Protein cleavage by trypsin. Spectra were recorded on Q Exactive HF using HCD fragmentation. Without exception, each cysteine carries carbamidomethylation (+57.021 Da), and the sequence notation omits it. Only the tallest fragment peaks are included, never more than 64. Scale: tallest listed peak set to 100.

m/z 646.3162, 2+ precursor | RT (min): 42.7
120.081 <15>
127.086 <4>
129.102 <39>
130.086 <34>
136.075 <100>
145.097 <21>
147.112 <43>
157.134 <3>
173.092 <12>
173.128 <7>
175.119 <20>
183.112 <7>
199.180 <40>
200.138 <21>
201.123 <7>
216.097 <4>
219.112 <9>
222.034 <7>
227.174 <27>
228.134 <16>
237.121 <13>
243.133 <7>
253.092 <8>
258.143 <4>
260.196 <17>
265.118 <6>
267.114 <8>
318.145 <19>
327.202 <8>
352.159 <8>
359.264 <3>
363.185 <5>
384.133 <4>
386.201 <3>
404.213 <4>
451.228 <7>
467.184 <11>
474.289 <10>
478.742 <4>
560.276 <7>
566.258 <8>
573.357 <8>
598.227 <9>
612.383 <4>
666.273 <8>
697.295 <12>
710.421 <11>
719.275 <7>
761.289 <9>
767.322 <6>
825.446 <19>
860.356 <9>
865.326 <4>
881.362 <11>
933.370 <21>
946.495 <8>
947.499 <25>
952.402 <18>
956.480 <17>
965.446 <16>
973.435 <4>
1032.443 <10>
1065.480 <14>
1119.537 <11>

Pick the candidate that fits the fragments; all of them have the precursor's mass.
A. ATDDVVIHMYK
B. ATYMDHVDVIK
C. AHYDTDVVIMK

ATYMDHVDVIK, candidate B. Compare the matched b and y ions: 4 for A, 16 for B and 1 for C.

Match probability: 0.99
Peak identities: 129.102 [y1-H2O]; 130.086 [y1-NH3]; 136.075 [imm. Y]; 145.097 [a2]; 147.112 [y1]; 173.092 [b2]; 237.121 [int(TY-CO)]; 253.092 [int(DH)]; 260.196 [y2]; 265.118 [int(TY)]; 318.145 [b3-H2O]; 352.159 [int(DHV)]; 359.264 [y3]; 384.133 [int(MDH)]; 404.213 [y7-H2O++]; 451.228 [int(HVDV)]; 467.184 [b8++]; 474.289 [y4]; 478.742 [y8++]; 560.276 [y9++]; 573.357 [y5]; 710.421 [y6]; 719.275 [b6]; 825.446 [y7]; 933.370 [b8]; 956.480 [y8]; 1032.443 [b9]; 1119.537 [y9]
Probable second peptide in the scan: ILIANTGMDTDK/2 at m/z 646.33, with 227.174 [b2]; 363.185 [y3]; 666.273 [y6]; 767.322 [y7]; 881.362 [y8]; 952.402 [y9]; 1065.480 [y10]